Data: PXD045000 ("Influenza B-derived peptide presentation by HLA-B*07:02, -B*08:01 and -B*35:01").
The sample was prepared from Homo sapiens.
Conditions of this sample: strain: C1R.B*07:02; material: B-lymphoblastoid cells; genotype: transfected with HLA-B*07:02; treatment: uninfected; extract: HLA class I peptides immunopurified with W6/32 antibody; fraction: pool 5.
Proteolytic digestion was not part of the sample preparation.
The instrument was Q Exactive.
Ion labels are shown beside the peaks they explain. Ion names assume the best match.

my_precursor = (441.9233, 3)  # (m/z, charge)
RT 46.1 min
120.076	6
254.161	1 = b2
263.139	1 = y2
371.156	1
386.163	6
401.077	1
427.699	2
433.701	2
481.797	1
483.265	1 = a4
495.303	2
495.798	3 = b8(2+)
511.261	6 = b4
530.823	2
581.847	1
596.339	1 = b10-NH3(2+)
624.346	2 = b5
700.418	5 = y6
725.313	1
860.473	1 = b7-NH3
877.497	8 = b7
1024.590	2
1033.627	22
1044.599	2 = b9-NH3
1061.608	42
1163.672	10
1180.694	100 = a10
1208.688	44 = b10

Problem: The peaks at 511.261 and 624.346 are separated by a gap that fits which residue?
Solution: A residue mass of 113.084, that of leucine or isoleucine (L/I), matches the observed gap of 113.085.

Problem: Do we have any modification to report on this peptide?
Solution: No reportable modification.

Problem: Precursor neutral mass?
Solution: Neutral mass = 3 × (m/z − 1.00728) = 1322.748 Da.

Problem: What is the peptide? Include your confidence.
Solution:
1. RPQELPRLAFP (99%)

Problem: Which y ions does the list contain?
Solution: y2 and y6.

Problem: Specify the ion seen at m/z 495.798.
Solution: The annotation at m/z 495.798 is b8(2+), which stands for the first 8 residues (RPQELPRL), charge 2+.